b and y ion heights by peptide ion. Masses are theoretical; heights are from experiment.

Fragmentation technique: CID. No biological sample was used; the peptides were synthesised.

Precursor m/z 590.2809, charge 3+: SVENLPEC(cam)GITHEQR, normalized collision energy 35
(175.119, 0.1) [y1+] (187.108, 4.3) [b2+] (285.143, 0.3) [y4++] (303.178, 1.3) [y2+] (316.150, 2.0) [b3+]
(335.667, 0.2) [y5++] (392.209, 0.2) [y6++] (420.720, 0.4) [y7++] (430.193, 1.7) [b4+] (432.220, 0.4) [y3+]
(500.735, 1.3) [y8++] (543.277, 13.6) [b5+] (565.256, 1.5) [y9++] (569.279, 0.8) [y4+] (613.783, 87.5) [y10++]
(640.330, 0.2) [b6+] (670.325, 12.6) [y11++] (670.327, 12.6) [y5+] (727.346, 25.8) [y12++] (769.373, 0.2) [b7+]
(783.411, 11.6) [y6+] (791.868, 100.0) [y13++] (797.862, 0.7) [b14++] (840.432, 0.4) [y7+] (841.402, 0.2) [y14++]
(929.403, 0.1) [b8+] (986.425, 0.1) [b9+] (1000.463, 0.2) [y8+] (1099.509, 0.1) [b10+] (1226.558, 0.1) [y10+]

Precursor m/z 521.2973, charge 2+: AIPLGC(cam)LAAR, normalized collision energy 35
(175.119, 0.2) [y1+] (185.128, 1.1) [b2+] (246.156, 1.0) [y2+] (282.181, 0.3) [b3+] (317.193, 0.3) [y3+]
(380.710, 0.1) [y7++] (395.265, 0.9) [b4+] (429.237, 100.0) [y8++] (452.287, 0.4) [b5+] (485.779, 0.1) [y9++]
(590.308, 0.4) [y5+] (612.317, 0.1) [b6+] (647.329, 2.1) [y6+] (725.401, 0.4) [b7+] (760.413, 0.3) [y7+]
(796.439, 1.4) [b8+] (857.466, 7.0) [y8+] (867.476, 0.3) [b9+]

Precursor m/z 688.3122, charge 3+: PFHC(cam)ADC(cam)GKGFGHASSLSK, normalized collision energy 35
(234.145, 3.3) [y2+] (245.128, 4.4) [b2+] (261.150, 3.2) [y5++] (307.131, 1.5) [b5++] (347.229, 4.1) [y3+]
(364.645, 3.8) [b6++] (365.198, 2.7) [y7++] (382.187, 6.7) [b3+] (434.261, 7.1) [y4+] (467.243, 6.7) [y9++]
(473.171, 5.3) [b8++] (495.754, 12.5) [y10++] (521.293, 7.6) [y5+] (537.218, 9.8) [b9++] (542.218, 19.6) [b4+]
(559.801, 10.4) [y11++] (565.729, 16.4) [b10++] (592.330, 16.1) [y6+] (613.255, 16.1) [b5+] (639.263, 27.5) [b11++]
(668.327, 60.7) [y13++] (728.282, 19.3) [b6+] (729.389, 9.4) [y7+] (736.303, 8.1) [b13++] (761.359, 24.2) [y15++]
(771.822, 11.9) [b14++] (786.410, 33.2) [y8+] (815.338, 13.6) [b15++] (841.375, 54.9) [y16++] (888.313, 7.2) [b7+]
(909.904, 100.0) [y17++] (915.396, 17.2) [b17++] (933.479, 11.1) [y9+] (945.334, 13.8) [b8+] (958.912, 22.7) [b18++]
(983.438, 12.0) [y18++] (990.500, 17.3) [y10+] (1073.429, 6.7) [b9+] (1118.595, 2.6) [y11+] (1130.451, 3.2) [b10+]
(1175.617, 0.8) [y12+] (1277.519, 2.0) [b11+] (1334.541, 0.4) [b12+] (1335.647, 1.4) [y13+] (1681.742, 0.7) [y16+]

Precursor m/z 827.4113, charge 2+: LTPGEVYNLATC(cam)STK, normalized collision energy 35
(248.160, 0.1) [y2+] (312.192, 0.1) [b3+] (335.193, 0.5) [y3+] (369.213, 0.1) [b4+] (447.721, 0.1) [y8++]
(495.223, 0.8) [y4+] (498.256, 0.4) [b5+] (529.253, 0.1) [y9++] (596.271, 2.7) [y5+] (597.324, 1.3) [b6+]
(643.308, 0.5) [y11++] (667.308, 2.8) [y6+] (720.345, 100.0) [y13++] (760.388, 0.9) [b7+] (770.869, 1.6) [y14++]
(780.392, 1.4) [y7+] (874.430, 0.4) [b8+] (894.435, 2.2) [y8+] (987.515, 0.9) [b9+] (1057.498, 4.1) [y9+]
(1058.552, 3.3) [b10+] (1156.567, 2.5) [y10+] (1159.599, 0.4) [b11+] (1285.609, 0.3) [y11+] (1319.630, 0.3) [b12+]
(1342.631, 0.4) [y12+] (1406.662, 0.1) [b13+] (1439.683, 2.1) [y13+] (1507.710, 0.6) [b14+]

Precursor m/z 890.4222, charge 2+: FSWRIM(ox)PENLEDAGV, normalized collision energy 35
(361.172, 2.4) [y4+] (421.187, 0.4) [b3+] (490.214, 3.5) [y5+] (532.255, 0.4) [b8++] (577.288, 5.3) [b4+]
(589.277, 1.4) [b9++] (603.298, 5.3) [y6+] (645.819, 3.6) [b10++] (680.332, 1.6) [y12++] (690.372, 13.2) [b5+]
(710.340, 7.5) [b11++] (717.341, 4.5) [y7+] (767.853, 23.3) [b12++] (773.372, 11.4) [y13++] (803.372, 78.4) [b13++]
(816.888, 1.3) [y14++] (831.883, 46.7) [b14++] (837.408, 100.0) [b6+] (846.384, 2.2) [y8+] (934.460, 1.7) [b7+]
(943.437, 68.8) [y9+] (1063.503, 12.3) [b8+] (1090.472, 7.9) [y10+] (1177.546, 10.8) [b9+] (1203.556, 2.9) [y11+]
(1290.630, 16.6) [b10+] (1359.657, 2.3) [y12+] (1419.673, 15.9) [b11+] (1534.699, 3.6) [b12+] (1545.737, 0.2) [y13+]
(1605.737, 0.3) [b13+] (1632.769, 0.1) [y14+] (1662.758, 0.1) [b14+]

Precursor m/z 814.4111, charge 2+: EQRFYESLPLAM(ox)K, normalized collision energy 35
(258.108, 0.2) [b2+] (294.148, 6.2) [y2+] (344.707, 0.2) [y6++] (365.185, 12.7) [y3+] (414.210, 4.4) [b3+]
(427.196, 0.4) [b6++] (470.712, 0.3) [b7++] (478.269, 1.9) [y4+] (527.254, 2.2) [b8++] (534.276, 0.3) [y9++]
(561.278, 3.5) [b4+] (575.322, 60.0) [y5+] (607.810, 0.3) [y10++] (632.322, 3.3) [b10++] (667.841, 5.5) [b11++]
(685.860, 2.4) [y11++] (688.406, 5.5) [y6+] (724.341, 9.1) [b5+] (741.358, 18.0) [b12++] (749.890, 50.8) [y12++]
(775.438, 16.5) [y7+] (853.384, 21.5) [b6+] (904.481, 5.2) [y8+] (940.416, 9.5) [b7+] (1053.500, 100.0) [b8+]
(1067.544, 3.0) [y9+] (1150.553, 5.1) [b9+] (1214.613, 4.3) [y10+] (1263.637, 25.1) [b10+] (1334.674, 30.3) [b11+]
(1370.714, 0.7) [y11+] (1481.709, 7.2) [b12+] (1498.772, 0.1) [y12+]

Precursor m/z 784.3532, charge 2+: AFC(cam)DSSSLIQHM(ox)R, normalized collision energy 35
(322.154, 17.8) [y2+] (379.143, 11.2) [b3+] (407.224, 3.9) [y6++] (459.213, 43.3) [y3+] (494.170, 22.5) [b4+]
(494.256, 22.5) [y8++] (537.772, 42.7) [y9++] (581.202, 14.1) [b5+] (587.272, 92.9) [y4+] (595.285, 14.8) [y10++]
(668.234, 7.7) [b6+] (675.300, 100.0) [y11++] (697.297, 4.5) [b12++] (700.356, 68.1) [y5+] (755.266, 9.1) [b7+]
(813.440, 19.8) [y6+] (868.351, 19.2) [b8+] (900.472, 44.1) [y7+] (981.435, 23.5) [b9+] (987.504, 27.5) [y8+]
(1074.536, 46.3) [y9+] (1109.493, 13.5) [b10+] (1189.563, 27.9) [y10+] (1246.552, 29.1) [b11+] (1349.594, 6.1) [y11+]
(1393.588, 12.4) [b12+]

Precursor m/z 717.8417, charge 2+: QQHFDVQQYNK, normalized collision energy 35
(257.124, 3.1) [b2+] (261.156, 8.7) [y2+] (378.177, 2.8) [b6++] (390.206, 0.8) [y6++] (394.183, 3.9) [b3+]
(424.219, 14.5) [y3+] (442.206, 2.2) [b7++] (506.236, 1.1) [b8++] (521.254, 0.4) [y8++] (541.252, 2.8) [b4+]
(552.278, 16.5) [y4+] (587.767, 1.8) [b9++] (589.783, 100.0) [y9++] (644.789, 10.3) [b10++] (653.812, 10.1) [y10++]
(656.279, 6.7) [b5+] (680.336, 25.9) [y5+] (755.347, 6.7) [b6+] (779.405, 51.9) [y6+] (883.406, 4.5) [b7+]
(894.432, 47.7) [y7+] (1011.464, 5.5) [b8+] (1041.500, 36.0) [y8+] (1174.528, 5.5) [b9+] (1178.559, 41.5) [y9+]
(1288.571, 2.7) [b10+] (1306.617, 0.4) [y10+]

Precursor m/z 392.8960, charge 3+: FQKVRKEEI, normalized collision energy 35
(132.102, 6.0) [y1+] (202.618, 0.1) [b3++] (252.152, 0.1) [b4++] (261.145, 0.8) [y2+] (276.134, 17.8) [b2+]
(337.695, 4.6) [y5++] (387.229, 2.4) [y6++] (394.250, 0.4) [b6++] (404.229, 0.5) [b3+] (451.277, 100.0) [y7++]
(458.772, 7.8) [b7++] (503.298, 1.0) [b4+] (515.306, 53.2) [y8++] (518.282, 1.0) [y4+] (523.293, 51.5) [b8++]
(659.399, 0.4) [b5+] (674.383, 0.7) [y5+] (773.452, 1.4) [y6+] (787.494, 0.6) [b6+] (901.547, 0.1) [y7+]
(916.536, 0.1) [b7+]

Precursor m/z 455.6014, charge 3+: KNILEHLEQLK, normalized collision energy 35
(147.113, 2.0) [y1+] (235.160, 0.2) [b4++] (243.145, 1.2) [b2+] (259.153, 0.1) [y4++] (260.197, 1.2) [y2+]
(315.695, 1.9) [y5++] (356.229, 0.8) [b3+] (368.211, 11.5) [b6++] (384.224, 11.9) [y6++] (388.255, 2.0) [y3+]
(424.753, 4.2) [b7++] (469.313, 0.8) [b4+] (489.274, 2.3) [b8++] (505.287, 13.6) [y8++] (517.298, 11.7) [y4+]
(553.304, 5.0) [b9++] (561.830, 21.9) [y9++] (598.356, 4.2) [b5+] (609.846, 15.2) [b10++] (618.851, 100.0) [y10++]
(630.382, 17.8) [y5+] (735.415, 2.9) [b6+] (767.441, 4.1) [y6+] (848.499, 0.3) [b7+] (896.484, 3.3) [y7+]
(977.541, 1.4) [b8+] (1009.568, 3.8) [y8+] (1105.600, 0.1) [b9+]

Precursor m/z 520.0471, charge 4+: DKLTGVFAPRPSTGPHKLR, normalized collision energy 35
(175.119, 8.2) [y1+] (179.110, 0.2) [b3++] (185.124, 1.7) [y4+++] (217.475, 1.1) [y5+++] (229.634, 0.9) [b4++]
(244.129, 8.2) [b2+] (258.145, 3.6) [b5++] (270.164, 2.1) [y7+++] (277.182, 1.5) [y4++] (288.203, 2.5) [y2+]
(299.175, 2.2) [y8+++] (331.526, 1.6) [y9+++] (354.219, 1.2) [y6++] (357.213, 10.9) [b3+] (362.542, 1.0) [b10+++]
(381.213, 2.3) [b7++] (383.560, 1.9) [y10+++] (404.743, 3.0) [y7++] (416.298, 9.2) [y3+] (439.590, 6.2) [y12+++]
(448.259, 4.1) [y8++] (458.261, 8.7) [b4+] (488.613, 23.5) [y13+++] (508.944, 30.0) [b15+++] (515.282, 1.0) [b5+]
(521.635, 0.7) [y14+++] (543.309, 5.0) [b10++] (553.357, 5.3) [y4+] (554.630, 4.1) [b16+++] (574.325, 100.0) [y16+++]
(574.836, 100.0) [y10++] (597.328, 5.9) [b17+++] (612.020, 88.1) [y17+++] (614.351, 17.3) [b6+] (635.351, 13.0) [b12++]
(650.410, 40.6) [y5+] (654.718, 9.9) [y18+++] (658.881, 29.8) [y12++] (685.875, 3.8) [b13++] (707.431, 4.3) [y6+]
(714.386, 3.7) [b14++] (732.415, 78.8) [y13++] (761.419, 1.5) [b7+] (781.949, 5.2) [y14++] (808.479, 0.9) [y7+]
(810.460, 35.0) [y15++] (831.442, 2.0) [b16++] (832.456, 1.4) [b8+] (860.984, 9.1) [y16++] (895.489, 0.6) [b17++]
(895.511, 0.6) [y8+] (917.526, 0.1) [y17++] (929.509, 0.4) [b9+] (992.564, 1.5) [y9+] (1463.823, 0.1) [y13+]

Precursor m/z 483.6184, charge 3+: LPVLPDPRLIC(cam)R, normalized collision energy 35
(175.119, 1.1) [y1+] (211.144, 1.1) [b2+] (224.620, 0.2) [y3++] (281.163, 0.1) [y4++] (310.213, 2.3) [b3+]
(335.150, 0.2) [y2+] (359.213, 0.5) [y5++] (407.739, 1.6) [y6++] (423.297, 4.9) [b4+] (448.234, 1.3) [y3+]
(501.311, 0.6) [b9++] (513.779, 5.0) [y8++] (561.318, 0.6) [y4+] (570.321, 2.8) [y9++] (619.856, 7.8) [y10++]
(635.376, 100.0) [b6+] (668.382, 2.0) [y11++] (717.419, 0.2) [y5+] (732.429, 0.1) [b7+] (814.472, 0.1) [y6+]
(888.530, 0.1) [b8+] (1026.551, 0.1) [y8+]

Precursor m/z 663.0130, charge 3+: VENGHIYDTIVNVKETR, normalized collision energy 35
(203.108, 0.3) [y3++] (229.118, 8.1) [b2+] (267.156, 2.7) [y4++] (269.124, 0.4) [b5++] (276.167, 60.1) [y2+]
(316.690, 8.3) [y5++] (325.666, 1.7) [b6++] (343.161, 3.8) [b3+] (373.711, 17.0) [y6++] (400.183, 4.5) [b4+]
(405.209, 25.7) [y3+] (407.198, 0.9) [b7++] (423.246, 34.0) [y7++] (464.712, 1.8) [b8++] (479.788, 6.5) [y8++]
(515.235, 17.1) [b9++] (530.311, 69.8) [y9++] (533.304, 77.1) [y4+] (537.242, 20.8) [b5+] (571.777, 11.6) [b10++]
(621.312, 8.4) [b11++] (632.373, 37.6) [y5+] (650.326, 30.7) [b6+] (669.357, 16.4) [y11++] (678.333, 10.0) [b12++]
(725.899, 50.1) [y12++] (727.867, 18.5) [b13++] (746.416, 94.5) [y6+] (791.915, 2.4) [b14++] (794.428, 31.5) [y13++]
(813.389, 9.3) [b7+] (822.939, 18.6) [y14++] (845.484, 65.7) [y7+] (856.436, 100.0) [b15++] (879.960, 84.9) [y15++]
(906.960, 2.1) [b16++] (928.416, 35.3) [b8+] (944.482, 10.5) [y16++] (958.568, 7.5) [y8+] (1029.464, 25.9) [b9+]
(1059.616, 5.4) [y9+] (1142.548, 28.8) [b10+] (1174.643, 3.2) [y10+] (1241.616, 8.3) [b11+] (1337.706, 5.5) [y11+]
(1355.659, 5.4) [b12+] (1450.790, 1.6) [y12+] (1454.727, 4.9) [b13+]

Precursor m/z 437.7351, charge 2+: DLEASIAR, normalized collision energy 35
(175.119, 3.6) [y1+] (223.640, 0.4) [y4++] (229.118, 51.2) [b2+] (246.156, 13.5) [y2+] (259.158, 0.1) [y5++]
(323.680, 5.5) [y6++] (358.161, 40.3) [b3+] (359.240, 15.9) [y3+] (380.222, 1.5) [y7++] (429.198, 81.1) [b4+]
(446.272, 34.6) [y4+] (516.230, 9.8) [b5+] (517.309, 71.7) [y5+] (629.314, 3.7) [b6+] (646.352, 100.0) [y6+]
(700.351, 3.2) [b7+] (759.436, 0.1) [y7+]